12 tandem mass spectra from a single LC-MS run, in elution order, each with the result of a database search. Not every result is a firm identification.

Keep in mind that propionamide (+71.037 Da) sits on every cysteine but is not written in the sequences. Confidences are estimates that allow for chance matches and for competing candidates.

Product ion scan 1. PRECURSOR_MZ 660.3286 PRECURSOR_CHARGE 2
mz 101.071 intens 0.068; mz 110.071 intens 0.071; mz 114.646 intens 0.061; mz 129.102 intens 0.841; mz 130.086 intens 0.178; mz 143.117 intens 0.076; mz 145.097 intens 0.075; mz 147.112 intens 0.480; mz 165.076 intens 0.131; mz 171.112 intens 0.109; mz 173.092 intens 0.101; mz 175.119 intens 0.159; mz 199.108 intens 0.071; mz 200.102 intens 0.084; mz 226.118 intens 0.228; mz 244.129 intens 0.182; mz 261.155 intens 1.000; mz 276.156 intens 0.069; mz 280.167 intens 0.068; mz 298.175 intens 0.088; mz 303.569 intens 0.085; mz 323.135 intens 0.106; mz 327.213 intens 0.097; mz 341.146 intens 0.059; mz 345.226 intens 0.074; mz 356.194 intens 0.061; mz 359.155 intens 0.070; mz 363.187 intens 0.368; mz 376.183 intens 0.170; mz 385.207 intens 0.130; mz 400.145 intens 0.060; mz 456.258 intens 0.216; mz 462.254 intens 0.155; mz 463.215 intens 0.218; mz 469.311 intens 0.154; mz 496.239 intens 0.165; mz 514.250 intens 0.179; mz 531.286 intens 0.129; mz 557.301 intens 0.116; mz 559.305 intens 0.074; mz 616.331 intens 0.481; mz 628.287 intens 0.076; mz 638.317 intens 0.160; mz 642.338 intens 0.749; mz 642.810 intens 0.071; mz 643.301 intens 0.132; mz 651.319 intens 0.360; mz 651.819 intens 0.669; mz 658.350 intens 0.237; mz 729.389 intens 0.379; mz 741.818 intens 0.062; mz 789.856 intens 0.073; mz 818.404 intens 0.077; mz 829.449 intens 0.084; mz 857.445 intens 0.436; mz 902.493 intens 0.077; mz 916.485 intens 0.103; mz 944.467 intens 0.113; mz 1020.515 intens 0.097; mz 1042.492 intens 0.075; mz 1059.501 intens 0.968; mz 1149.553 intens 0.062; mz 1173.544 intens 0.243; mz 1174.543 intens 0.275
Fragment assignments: 147.112: y1 +K | 261.155: y2 +N | 376.183: y3 +D | 463.215: y4 +S | 327.213: b3 +RAV | 456.258: b4 +E | 557.301: b5 +T | 658.350: b6 +T | 729.389: b7 +A | 857.445: b8 +Q | 944.467: b9 +S | 1059.501: b10 +D | 1173.544: b11 +N | 129.102: y1-H2O | 130.086: y1-NH3 | 244.129: y2-NH3 | 359.155: y3-NH3 | 356.194: b7-H2O 2+ | 829.449: a8 | 916.485: a9 | 651.319: precursor-H2O 2+ | 651.819: precursor-NH3 2+ | 143.117: int(AV-CO) | 145.097: int(TA-CO) | 171.112: int(AV) | 173.092: int(TA) | 200.102: int(AQ) | 101.071: imm. Q | 1174.543: b11 M+1
ID: RAVETTAQSDNK
Confidence: confident
Precursor mass error: -3.8 ppm
Source protein: V-type proton ATPase catalytic subunit A (ATP6V1A, P31404)
Protein's organism: Bos taurus
Observed mass: 1318.643 Da

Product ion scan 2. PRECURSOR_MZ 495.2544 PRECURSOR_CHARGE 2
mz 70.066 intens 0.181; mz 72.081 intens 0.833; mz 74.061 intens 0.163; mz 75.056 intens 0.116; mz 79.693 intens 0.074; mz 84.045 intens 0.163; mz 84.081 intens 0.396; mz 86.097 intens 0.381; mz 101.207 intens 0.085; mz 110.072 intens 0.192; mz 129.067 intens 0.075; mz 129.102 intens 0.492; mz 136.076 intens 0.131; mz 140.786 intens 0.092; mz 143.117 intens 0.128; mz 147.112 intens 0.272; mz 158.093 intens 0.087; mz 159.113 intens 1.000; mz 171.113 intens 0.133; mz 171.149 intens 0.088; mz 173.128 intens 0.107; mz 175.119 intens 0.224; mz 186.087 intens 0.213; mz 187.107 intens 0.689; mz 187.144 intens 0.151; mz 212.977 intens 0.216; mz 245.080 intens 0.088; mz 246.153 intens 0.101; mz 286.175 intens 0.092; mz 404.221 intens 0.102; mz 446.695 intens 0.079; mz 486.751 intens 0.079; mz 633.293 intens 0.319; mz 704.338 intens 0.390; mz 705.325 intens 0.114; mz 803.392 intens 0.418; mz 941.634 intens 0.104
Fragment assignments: 175.119: y1 +R | 633.293: y5 | 803.392: y7 +VA | 187.107: b2 +SV | 286.175: b3 +V | 158.093: y1-NH3 | 159.113: a2 | 143.117: int(VA-CO) | 171.113: int(VA) | 186.087: int(AN) | 72.081: imm. V | 74.061: imm. T | 84.045: imm. Q-NH3
ID: SVVANTQDR
Confidence: possible
Alternatives: SVVANDASAR [unlikely]
More than one sequence is compatible with the scan.
Observed mass: 988.494 Da

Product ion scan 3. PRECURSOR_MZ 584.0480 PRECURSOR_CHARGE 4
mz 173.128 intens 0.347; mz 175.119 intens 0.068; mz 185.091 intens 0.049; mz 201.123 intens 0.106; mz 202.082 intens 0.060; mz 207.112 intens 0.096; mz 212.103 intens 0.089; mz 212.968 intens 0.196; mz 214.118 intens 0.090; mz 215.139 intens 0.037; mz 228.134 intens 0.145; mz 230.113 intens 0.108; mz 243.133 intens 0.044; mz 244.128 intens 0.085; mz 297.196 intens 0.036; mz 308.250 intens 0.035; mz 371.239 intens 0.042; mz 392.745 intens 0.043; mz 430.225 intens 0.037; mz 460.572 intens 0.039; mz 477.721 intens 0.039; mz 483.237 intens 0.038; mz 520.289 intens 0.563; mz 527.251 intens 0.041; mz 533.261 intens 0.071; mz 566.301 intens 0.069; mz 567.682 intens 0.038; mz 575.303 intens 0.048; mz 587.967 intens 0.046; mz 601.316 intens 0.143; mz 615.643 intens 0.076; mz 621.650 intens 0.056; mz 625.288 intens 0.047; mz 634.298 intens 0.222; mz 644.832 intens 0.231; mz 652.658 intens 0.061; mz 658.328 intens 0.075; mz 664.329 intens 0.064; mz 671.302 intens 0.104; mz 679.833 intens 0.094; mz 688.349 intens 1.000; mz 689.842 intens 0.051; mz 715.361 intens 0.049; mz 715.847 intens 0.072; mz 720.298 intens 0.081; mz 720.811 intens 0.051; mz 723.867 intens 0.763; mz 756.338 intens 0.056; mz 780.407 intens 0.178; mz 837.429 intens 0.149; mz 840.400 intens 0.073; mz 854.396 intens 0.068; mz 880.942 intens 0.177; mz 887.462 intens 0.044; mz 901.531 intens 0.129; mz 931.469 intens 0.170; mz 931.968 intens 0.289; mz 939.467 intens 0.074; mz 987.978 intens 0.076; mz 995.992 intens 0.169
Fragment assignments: 175.119: y1 +R | 371.239: y3 +PV | 392.745: y6 2+ +KRE | 601.316: y10 2+ | 644.832: y11 2+ +S | 430.225: y11 3+ | 688.349: y12 2+ +S | 723.867: y13 2+ +A | 780.407: y14 2+ +L | 837.429: y15 2+ +N | 880.942: y16 2+ +S | 931.469: y17 2+ +T | 995.992: y18 2+ +E | 664.329: y18 3+ | 230.113: b3 +AAS | 679.833: y12-NH3 2+ | 212.103: b3-H2O | 173.128: int(SL-CO) | 201.123: int(SL) | 202.082: int(SN) | 215.139: int(LE-CO) | 228.134: int(NL) | 243.133: int(LE) | 931.968: y17 2+ M+1
ID: AASLETSNLASSSNSEKREPVR
Confidence: confident
Precursor mass error: +0.4 ppm
Source protein: UBX domain-containing protein 4 (UBXN4, Q3ZBU9)
Protein's organism: Bos taurus
Observed mass: 2332.163 Da

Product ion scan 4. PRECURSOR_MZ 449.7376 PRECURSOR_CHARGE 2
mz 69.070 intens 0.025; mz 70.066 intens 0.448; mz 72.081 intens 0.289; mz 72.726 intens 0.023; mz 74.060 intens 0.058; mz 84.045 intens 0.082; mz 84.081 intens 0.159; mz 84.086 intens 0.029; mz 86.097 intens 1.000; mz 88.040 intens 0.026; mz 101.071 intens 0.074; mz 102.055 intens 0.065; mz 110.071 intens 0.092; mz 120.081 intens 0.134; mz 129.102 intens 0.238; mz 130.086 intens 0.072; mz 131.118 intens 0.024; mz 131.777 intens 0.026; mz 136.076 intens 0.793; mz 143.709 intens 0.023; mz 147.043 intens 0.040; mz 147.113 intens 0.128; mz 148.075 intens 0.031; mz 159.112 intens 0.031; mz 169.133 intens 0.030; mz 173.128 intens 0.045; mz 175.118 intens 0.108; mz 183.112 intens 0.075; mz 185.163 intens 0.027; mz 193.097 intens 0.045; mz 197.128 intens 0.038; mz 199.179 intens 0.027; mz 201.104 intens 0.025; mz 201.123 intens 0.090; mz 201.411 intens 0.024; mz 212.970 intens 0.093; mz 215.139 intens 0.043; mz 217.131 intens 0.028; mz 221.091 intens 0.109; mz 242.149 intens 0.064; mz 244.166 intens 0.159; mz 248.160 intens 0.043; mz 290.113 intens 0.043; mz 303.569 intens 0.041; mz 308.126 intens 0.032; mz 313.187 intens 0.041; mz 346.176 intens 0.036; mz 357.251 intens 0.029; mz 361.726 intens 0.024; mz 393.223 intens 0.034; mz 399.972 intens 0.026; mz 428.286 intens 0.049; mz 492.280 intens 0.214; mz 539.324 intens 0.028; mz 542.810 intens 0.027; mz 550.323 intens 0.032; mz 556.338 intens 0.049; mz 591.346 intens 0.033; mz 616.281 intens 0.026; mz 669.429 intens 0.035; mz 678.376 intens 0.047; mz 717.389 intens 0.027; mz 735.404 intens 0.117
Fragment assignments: 147.113: y1 +K | 248.160: y2 +T | 492.280: y4 +PF | 591.346: y5 +V | 678.376: y6 +S | 735.404: y7 +G | 221.091: b2 +YG | 308.126: b3 +S | 129.102: y1-H2O | 130.086: y1-NH3 | 717.389: y7-H2O | 290.113: b3-H2O | 193.097: a2 | 169.133: int(VP-CO) | 197.128: int(VP) | 346.176: int(PFT) | 70.066: imm. P | 72.081: imm. V | 74.060: imm. T | 84.081: imm. K-NH3 | 120.081: imm. F | 136.076: imm. Y
ID: YGSVPFTK
Confidence: confident
Precursor mass error: +1.1 ppm
Source protein: Exocyst complex component 7 (EXOC7, A0A3Q1MNT5)
Protein's organism: Bos taurus
Observed mass: 897.461 Da

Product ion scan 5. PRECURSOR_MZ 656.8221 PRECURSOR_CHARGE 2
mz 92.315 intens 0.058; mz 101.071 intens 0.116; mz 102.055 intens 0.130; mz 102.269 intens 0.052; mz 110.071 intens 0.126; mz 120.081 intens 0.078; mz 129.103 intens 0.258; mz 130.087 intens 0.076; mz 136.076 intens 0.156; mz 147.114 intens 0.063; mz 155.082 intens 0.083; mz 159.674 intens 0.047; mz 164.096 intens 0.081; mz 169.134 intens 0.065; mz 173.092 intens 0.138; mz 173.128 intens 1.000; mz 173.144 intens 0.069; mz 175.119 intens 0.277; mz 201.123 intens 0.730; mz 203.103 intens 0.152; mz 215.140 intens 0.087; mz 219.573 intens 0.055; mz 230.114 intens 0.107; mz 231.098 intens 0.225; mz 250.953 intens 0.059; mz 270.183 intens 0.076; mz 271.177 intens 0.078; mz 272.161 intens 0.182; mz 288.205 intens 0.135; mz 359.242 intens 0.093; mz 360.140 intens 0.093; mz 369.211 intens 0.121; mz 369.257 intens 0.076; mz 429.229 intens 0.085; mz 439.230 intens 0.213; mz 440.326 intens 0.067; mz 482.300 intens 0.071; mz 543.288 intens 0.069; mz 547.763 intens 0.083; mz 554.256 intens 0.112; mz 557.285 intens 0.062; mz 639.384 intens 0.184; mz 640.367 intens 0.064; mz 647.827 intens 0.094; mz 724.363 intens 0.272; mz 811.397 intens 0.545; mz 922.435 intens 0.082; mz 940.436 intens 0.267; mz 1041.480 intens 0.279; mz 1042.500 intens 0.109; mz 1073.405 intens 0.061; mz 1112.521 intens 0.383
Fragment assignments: 175.119: y1 +R | 439.230: y3 +TY | 554.256: y4 +D | 724.363: y6 +GL | 811.397: y7 +S | 940.436: y8 +E | 1041.480: y9 +T | 1112.521: y10 +A | 201.123: b2 +SL | 272.161: b3 +A | 922.435: y8-H2O | 547.763: y10-H2O 2+ | 173.128: a2 | 155.082: int(AT-H2O) | 173.092: int(AT) | 203.103: int(TE-CO) | 231.098: int(TE) | 102.055: imm. E | 136.076: imm. Y
ID: SLATESGLDTYR
Confidence: confident
Precursor mass error: -0.8 ppm
Source protein: Alpha-N-acetylglucosaminidase (NAGLU, G3MXZ7)
Protein's organism: Bos taurus
Observed mass: 1311.630 Da

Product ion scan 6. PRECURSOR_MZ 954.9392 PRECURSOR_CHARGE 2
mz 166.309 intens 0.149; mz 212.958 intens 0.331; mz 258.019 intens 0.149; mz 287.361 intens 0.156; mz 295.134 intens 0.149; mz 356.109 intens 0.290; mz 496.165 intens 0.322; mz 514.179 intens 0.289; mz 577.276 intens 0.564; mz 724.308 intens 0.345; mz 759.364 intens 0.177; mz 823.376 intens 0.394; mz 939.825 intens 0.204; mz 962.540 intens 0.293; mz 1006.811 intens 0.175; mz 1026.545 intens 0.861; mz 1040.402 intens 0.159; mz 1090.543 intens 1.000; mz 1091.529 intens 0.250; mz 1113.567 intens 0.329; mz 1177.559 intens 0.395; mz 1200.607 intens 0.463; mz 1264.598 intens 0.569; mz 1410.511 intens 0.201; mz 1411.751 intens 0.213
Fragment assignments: 577.276: y5 | 724.308: y6 +M[Oxidation] | 823.376: y7 +V | 1090.543: y10 +PAV | 1177.559: y11 +S | 1264.598: y12 +S | 1113.567: y11-CH4SO | 1200.607: y12-CH4SO | 759.364: y15-H2O 2+ | 356.109: b3-H2O | 514.179: b5-H2O
ID: EEDASLSSPAVVM[Oxidation]PTM[Oxidation]GR
Confidence: probable
Precursor mass error: +1.8 ppm
Source protein: Methylmalonate-semialdehyde/malonate-semialdehyde dehydrogenase [acylating], mitochondrial (ALDH6A1, Q07536)
Protein's organism: Bos taurus
Observed mass: 1907.864 Da

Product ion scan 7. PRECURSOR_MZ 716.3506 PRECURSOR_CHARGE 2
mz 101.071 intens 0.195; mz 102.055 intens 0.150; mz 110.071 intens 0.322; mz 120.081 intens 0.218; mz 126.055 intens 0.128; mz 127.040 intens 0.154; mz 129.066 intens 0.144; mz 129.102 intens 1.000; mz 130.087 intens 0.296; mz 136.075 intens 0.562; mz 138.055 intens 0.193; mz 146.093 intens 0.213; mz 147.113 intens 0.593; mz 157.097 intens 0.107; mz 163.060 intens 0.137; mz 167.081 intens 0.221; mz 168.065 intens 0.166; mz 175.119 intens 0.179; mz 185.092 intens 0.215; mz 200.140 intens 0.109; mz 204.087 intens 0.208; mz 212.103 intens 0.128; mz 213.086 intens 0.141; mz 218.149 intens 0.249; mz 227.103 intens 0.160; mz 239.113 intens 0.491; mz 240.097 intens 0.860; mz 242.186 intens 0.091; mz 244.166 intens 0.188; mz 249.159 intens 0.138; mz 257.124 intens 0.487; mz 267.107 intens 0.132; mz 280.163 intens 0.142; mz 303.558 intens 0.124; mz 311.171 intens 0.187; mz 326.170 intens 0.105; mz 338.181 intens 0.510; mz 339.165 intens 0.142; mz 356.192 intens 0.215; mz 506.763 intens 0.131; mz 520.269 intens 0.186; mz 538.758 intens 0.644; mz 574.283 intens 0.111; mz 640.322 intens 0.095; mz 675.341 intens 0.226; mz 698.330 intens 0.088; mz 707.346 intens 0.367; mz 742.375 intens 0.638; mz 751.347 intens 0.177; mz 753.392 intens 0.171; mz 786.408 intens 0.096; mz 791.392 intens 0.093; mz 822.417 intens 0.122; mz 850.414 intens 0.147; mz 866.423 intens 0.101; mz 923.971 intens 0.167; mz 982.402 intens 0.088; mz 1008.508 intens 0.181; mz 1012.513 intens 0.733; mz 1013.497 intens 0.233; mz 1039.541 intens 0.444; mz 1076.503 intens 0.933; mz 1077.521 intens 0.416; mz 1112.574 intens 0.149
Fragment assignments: 147.113: y1 +K | 218.149: y2 +A | 751.347: y6 | 850.414: y7 +V | 1076.503: y9 +PE | 538.758: y9 2+ | 257.124: b2 +QQ | 356.192: b3 +V | 129.102: y1-H2O | 130.087: y1-NH3 | 200.140: y2-H2O | 1012.513: y9-CH4SO | 239.113: b2-H2O | 240.097: b2-NH3 | 338.181: b3-H2O | 339.165: b3-NH3 | 101.071: a1 | 707.346: precursor-H2O 2+ | 326.170: int(VPE) | 102.055: imm. E
ID: QQVPEVM[Oxidation]WAEAK
Confidence: confident
Precursor mass error: +0.2 ppm
Source protein: Nestin (NES, A0AAA9SDR8)
Protein's organism: Bos taurus
Observed mass: 1430.687 Da

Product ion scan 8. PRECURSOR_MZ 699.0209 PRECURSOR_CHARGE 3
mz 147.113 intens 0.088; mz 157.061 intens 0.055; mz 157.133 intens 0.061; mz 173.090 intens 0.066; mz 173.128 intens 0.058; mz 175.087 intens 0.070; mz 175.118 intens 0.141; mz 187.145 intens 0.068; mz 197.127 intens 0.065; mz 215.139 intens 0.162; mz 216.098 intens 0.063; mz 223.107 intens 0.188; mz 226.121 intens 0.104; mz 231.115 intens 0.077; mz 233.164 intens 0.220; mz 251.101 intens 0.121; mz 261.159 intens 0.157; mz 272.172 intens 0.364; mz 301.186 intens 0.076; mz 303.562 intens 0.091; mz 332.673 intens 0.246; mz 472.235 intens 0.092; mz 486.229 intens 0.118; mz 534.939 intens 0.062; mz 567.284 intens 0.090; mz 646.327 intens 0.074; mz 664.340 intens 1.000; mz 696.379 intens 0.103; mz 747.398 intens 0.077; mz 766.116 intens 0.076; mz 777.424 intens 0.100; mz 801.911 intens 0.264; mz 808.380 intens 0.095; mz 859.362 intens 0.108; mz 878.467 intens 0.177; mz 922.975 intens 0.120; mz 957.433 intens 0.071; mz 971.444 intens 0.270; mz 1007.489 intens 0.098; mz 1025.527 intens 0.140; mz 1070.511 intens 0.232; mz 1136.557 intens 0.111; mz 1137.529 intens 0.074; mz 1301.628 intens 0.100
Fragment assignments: 175.118: y1 +R | 567.284: y5 | 664.340: y6 +P | 332.673: y6 2+ | 777.424: y7 +L | 878.467: y8 +T | 1025.527: y9 +F | 808.380: b7 | 971.444: b8 +Y | 486.229: b8 2+ | 1070.511: b9 +V | 646.327: y6-H2O | 187.145: int(TL-CO) | 197.127: int(TL-H2O) | 215.139: int(TL)
ID: LLEHGEEYVFTLPSAYAR
Confidence: probable
Precursor mass error: -0.6 ppm
Source protein: Oxysterol-binding protein (OSBPL10, F1MFD9)
Protein's organism: Bos taurus
Observed mass: 2094.041 Da

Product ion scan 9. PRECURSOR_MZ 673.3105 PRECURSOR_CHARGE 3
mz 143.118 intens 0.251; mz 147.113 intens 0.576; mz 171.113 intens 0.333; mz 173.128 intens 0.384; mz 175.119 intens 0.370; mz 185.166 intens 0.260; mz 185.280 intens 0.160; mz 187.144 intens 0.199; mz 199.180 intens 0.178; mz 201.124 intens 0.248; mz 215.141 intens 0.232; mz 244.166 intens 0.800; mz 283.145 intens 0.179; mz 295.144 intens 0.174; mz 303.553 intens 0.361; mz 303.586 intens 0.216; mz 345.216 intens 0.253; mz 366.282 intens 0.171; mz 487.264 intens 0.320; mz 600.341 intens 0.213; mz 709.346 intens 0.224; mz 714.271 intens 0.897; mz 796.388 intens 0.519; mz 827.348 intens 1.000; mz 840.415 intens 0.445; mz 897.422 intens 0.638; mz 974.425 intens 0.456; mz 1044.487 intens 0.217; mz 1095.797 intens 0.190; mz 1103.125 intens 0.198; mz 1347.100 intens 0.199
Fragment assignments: 147.113: y1 +K | 244.166: y2 +P | 709.346: y7 | 796.388: y8 +S | 897.422: y9 +T | 1044.487: y10 +F | 714.271: b6 | 827.348: b7 +I | 974.425: b8 +F | 295.144: int(FF)
ID: HNEMMAIFFTSGTSGYPK
Confidence: probable
Precursor mass error: +1.1 ppm
Source protein: medium-chain acyl-CoA ligase (ACSM3, F1MES1)
Protein's organism: Bos taurus
Observed mass: 2016.910 Da

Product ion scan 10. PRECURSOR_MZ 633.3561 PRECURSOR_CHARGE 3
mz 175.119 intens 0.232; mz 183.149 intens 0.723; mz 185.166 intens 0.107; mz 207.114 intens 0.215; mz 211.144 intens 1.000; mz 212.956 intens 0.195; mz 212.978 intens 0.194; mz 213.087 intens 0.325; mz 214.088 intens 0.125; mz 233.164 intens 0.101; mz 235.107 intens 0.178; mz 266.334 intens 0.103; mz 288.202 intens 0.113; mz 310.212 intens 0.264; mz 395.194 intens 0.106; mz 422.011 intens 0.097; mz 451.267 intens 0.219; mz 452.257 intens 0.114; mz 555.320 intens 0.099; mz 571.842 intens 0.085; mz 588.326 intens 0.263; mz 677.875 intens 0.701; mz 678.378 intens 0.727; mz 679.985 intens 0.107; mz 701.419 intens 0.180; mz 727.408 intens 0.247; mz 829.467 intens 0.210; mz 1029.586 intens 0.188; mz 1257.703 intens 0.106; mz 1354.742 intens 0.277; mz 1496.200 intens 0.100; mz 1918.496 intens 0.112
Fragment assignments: 175.119: y1 +R | 288.202: y2 +L | 451.267: y3 +Y | 588.326: y4 +H | 701.419: y5 +I | 829.467: y6 +Q | 1029.586: y8 +SL | 571.842: y9 2+ +L | 1257.703: y10 +D | 1354.742: y11 +P | 677.875: y11 2+ | 727.408: y12 2+ +V | 555.320: y14 3+ +PI | 235.107: b2 +FS | 207.114: a2 | 183.149: int(PI-CO) | 211.144: int(PI) | 213.087: int(PD) | 310.212: int(PIV) | 214.088: int(PD) M+1 | 678.378: y11 2+ M+1
ID: FSPIVPDLSLQIHYLR
Confidence: confident
Precursor mass error: +0.2 ppm
Source protein: E3 ubiquitin-protein ligase RNF123 (RNF123, E1BL26)
Protein's organism: Bos taurus
Observed mass: 1897.046 Da

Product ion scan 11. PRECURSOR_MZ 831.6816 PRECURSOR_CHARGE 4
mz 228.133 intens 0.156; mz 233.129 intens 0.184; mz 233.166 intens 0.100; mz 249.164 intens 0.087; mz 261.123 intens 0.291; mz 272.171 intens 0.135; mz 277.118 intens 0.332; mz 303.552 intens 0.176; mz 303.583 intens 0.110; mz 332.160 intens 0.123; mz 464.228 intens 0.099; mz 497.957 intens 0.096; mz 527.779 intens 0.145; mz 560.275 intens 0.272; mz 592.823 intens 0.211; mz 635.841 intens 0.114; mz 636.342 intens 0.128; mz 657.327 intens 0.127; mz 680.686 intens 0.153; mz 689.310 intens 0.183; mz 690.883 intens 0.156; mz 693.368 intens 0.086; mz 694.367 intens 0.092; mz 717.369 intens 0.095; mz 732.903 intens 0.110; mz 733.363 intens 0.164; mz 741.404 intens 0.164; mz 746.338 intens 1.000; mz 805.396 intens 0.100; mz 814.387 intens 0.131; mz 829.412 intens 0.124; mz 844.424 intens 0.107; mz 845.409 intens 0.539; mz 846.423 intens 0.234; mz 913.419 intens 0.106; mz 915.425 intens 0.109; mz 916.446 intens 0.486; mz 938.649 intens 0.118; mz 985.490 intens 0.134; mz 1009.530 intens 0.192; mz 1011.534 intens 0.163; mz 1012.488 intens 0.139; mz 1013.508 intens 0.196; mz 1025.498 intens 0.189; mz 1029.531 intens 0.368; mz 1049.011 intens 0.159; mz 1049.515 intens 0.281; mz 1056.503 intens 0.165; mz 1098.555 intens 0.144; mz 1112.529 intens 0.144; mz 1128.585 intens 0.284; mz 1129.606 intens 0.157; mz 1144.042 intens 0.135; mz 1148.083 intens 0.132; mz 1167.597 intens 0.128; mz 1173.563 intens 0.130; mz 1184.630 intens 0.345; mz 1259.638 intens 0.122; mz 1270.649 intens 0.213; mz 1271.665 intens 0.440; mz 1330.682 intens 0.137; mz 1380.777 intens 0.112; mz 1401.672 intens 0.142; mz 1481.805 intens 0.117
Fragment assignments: 560.275: y5 | 689.310: y6 +E | 746.338: y7 +G | 845.409: y8 +V | 916.446: y9 +A | 1029.531: y10 +I | 1128.585: y11 +V | 733.363: b6 | 1184.630: b10 | 592.823: b10 2+ | 1380.777: b12 +PV | 690.883: b12 2+ | 1481.805: b13 +T | 741.404: b13 2+ | 1049.011: b20 2+ | 1098.555: b21 2+ +V | 1148.083: b22 2+ +V | 1011.534: y10-H2O | 1012.488: y10-NH3 | 1013.508: y21-NH3 2+ | 829.412: b7-NH3 | 1167.597: b10-NH3 | 732.903: b13-NH3 2+ | 228.133: int(AGV) | 1049.515: b20 2+ M+1
ID: QGLYDRLPQLPVTPGM[Oxidation]EGAGVVIAVGEGVNDR
Confidence: probable
Precursor mass error: -0.2 ppm
Source protein: Synaptic vesicle membrane protein VAT-1 homolog (VAT1, F1MUP9)
Protein's organism: Bos taurus
Observed mass: 3322.697 Da

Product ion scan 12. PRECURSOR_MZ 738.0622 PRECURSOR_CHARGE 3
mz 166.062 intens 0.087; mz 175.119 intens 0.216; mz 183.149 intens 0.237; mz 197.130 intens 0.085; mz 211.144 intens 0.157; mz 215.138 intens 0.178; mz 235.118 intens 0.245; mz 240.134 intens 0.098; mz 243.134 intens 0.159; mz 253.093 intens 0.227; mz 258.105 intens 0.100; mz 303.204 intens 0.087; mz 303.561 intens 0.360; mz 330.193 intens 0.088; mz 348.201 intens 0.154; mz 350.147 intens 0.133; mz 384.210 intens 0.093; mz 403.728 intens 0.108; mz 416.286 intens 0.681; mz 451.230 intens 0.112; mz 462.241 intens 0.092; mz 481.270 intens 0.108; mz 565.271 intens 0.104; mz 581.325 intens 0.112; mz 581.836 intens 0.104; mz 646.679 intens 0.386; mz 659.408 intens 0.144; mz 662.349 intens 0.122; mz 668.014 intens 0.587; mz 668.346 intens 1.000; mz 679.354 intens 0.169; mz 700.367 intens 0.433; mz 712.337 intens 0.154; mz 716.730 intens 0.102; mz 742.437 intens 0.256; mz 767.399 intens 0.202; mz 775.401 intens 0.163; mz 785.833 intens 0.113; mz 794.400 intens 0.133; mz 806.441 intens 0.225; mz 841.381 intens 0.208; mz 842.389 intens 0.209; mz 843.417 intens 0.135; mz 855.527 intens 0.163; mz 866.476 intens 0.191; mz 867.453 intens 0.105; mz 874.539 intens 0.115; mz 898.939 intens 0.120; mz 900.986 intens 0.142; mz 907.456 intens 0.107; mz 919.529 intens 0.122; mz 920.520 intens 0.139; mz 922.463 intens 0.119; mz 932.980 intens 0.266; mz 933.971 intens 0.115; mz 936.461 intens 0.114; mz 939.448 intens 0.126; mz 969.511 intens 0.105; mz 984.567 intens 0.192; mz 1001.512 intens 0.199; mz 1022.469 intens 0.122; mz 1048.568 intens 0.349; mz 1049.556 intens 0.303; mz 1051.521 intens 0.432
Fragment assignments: 303.204: y3 +GVK | 416.286: y4 +L | 659.408: y6 +KD | 806.441: y7 +M[Oxidation] | 403.728: y7 2+ | 919.529: y8 +L | 1048.568: y9 +E | 581.325: y10 2+ +I | 932.980: y16 2+ | 1001.512: y17 2+ +H | 668.014: y17 3+ | 700.367: y18 3+ +P | 211.144: b2 +LP | 348.201: b3 +H | 775.401: b7 | 922.463: b8 +F | 1051.521: b9 +E | 898.939: b15 2+ | 855.527: y8-CH4SO | 984.567: y9-CH4SO | 767.399: y13-H2O 2+ | 866.476: y15-H2O 2+ | 900.986: y16-CH4SO 2+ | 969.511: y17-CH4SO 2+ | 330.193: b3-H2O | 183.149: a2 | 716.730: precursor-CH4SO 3+ | 350.147: int(PHD) | 451.230: int(HDVV) | 668.346: y17 3+ M+1
ID: LPHDVVNFEIELM[Oxidation]KDLGVK
Confidence: confident
Precursor mass error: +1.7 ppm
Source protein: Dihydropyrimidine dehydrogenase [NADP(+)] (DPYD, F1N549)
Protein's organism: Bos taurus
Observed mass: 2211.165 Da

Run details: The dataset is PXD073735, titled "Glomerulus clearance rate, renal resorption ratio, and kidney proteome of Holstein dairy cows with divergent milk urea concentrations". Species of origin: Bos taurus. Digested with trypsin. Note that the instrument was Q Exactive HF.